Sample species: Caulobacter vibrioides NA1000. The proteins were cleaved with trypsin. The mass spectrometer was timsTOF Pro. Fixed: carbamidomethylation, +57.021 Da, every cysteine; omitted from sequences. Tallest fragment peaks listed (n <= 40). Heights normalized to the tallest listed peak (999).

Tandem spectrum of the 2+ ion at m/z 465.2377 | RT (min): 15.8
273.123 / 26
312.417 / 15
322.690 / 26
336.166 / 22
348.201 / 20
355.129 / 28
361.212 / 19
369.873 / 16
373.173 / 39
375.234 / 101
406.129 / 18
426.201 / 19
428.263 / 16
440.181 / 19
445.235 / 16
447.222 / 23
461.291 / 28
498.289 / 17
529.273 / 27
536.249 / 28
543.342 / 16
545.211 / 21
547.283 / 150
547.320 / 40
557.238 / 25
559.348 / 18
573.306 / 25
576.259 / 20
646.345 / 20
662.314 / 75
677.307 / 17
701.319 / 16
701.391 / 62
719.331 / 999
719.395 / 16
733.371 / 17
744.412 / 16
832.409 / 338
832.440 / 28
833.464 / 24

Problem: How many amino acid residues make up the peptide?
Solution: It contains 9 residues.

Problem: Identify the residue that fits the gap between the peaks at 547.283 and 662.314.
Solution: The gap comes to 115.031. The residue that fits is aspartate (D), residue mass 115.027.

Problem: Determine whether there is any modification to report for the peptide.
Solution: Negative.

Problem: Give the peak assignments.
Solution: y3 +LSR = 375.23 | y5 +GD = 547.28 | y6 +D = 662.31 | y7 +G = 719.33 | y8 +I = 832.41 | y5-H2O = 529.27 | y7-H2O = 701.32 | internal GDLS = 373.17

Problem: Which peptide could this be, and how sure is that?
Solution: PIGDGDLSR (confident, 99%)